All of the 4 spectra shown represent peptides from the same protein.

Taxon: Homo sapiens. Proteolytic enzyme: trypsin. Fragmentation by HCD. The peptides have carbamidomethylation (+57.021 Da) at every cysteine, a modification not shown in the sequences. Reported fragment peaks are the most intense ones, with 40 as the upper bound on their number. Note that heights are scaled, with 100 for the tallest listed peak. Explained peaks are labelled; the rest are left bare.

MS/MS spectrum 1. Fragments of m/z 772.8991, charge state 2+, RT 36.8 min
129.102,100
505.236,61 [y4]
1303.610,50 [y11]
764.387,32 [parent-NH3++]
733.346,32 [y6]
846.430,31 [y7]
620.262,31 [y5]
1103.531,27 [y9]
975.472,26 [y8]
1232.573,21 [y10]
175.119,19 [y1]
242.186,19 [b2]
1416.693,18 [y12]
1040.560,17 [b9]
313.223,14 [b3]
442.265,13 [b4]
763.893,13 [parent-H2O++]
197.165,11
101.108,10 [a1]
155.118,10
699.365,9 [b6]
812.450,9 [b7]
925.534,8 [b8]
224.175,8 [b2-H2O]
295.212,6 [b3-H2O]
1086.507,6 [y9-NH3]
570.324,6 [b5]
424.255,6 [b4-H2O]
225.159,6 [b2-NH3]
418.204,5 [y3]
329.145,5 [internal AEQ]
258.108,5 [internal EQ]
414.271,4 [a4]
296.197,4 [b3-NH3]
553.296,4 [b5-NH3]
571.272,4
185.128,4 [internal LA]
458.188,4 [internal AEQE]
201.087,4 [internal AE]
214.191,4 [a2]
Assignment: KLAEQELLDSNER - almost certain, 99%

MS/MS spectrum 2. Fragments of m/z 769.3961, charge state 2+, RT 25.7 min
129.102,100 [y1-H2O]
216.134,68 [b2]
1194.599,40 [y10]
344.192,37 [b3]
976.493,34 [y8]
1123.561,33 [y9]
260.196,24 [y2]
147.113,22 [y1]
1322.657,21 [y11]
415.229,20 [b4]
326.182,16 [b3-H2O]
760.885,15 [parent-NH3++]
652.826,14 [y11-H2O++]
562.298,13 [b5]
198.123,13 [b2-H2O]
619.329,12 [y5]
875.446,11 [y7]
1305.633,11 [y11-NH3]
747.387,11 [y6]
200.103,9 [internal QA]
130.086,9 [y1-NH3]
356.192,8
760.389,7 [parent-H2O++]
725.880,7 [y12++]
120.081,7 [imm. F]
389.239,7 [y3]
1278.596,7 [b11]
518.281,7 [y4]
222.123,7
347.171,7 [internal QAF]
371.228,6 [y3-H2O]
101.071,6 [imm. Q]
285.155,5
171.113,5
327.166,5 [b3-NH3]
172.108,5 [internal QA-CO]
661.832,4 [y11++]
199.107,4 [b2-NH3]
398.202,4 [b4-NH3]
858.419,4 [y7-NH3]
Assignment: SKQAFTQQTEELK - almost certain, 99%

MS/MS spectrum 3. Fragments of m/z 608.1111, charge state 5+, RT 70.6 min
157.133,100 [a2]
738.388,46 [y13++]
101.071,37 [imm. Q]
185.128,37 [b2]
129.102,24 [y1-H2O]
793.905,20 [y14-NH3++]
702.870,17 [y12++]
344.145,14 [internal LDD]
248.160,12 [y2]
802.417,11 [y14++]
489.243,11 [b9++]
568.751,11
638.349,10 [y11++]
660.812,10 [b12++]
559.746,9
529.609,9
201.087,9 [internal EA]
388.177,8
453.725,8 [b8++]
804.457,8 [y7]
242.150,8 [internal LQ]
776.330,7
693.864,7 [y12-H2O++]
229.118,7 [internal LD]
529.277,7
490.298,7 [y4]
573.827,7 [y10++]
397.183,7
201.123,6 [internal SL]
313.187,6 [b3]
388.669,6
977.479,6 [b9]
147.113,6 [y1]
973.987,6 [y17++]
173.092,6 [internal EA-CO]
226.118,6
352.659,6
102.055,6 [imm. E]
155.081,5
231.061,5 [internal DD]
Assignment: ALQEAHQQALDDLQAEEDKVNSLNKTK - almost certain, 99%

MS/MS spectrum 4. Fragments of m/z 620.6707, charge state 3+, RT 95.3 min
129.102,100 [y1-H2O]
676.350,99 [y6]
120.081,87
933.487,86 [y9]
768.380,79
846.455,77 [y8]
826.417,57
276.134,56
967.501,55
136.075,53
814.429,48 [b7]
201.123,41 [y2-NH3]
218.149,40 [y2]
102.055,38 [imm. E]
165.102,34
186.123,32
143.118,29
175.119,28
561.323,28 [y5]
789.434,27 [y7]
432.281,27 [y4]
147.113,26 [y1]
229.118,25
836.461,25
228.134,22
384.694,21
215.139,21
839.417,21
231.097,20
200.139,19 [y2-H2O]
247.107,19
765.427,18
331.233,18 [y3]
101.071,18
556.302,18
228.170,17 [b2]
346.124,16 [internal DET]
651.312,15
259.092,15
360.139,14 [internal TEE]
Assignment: VKNLTEELSGLDETIAK - almost certain, 99%

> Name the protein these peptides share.
Myosin-3 (MYH3, P11055).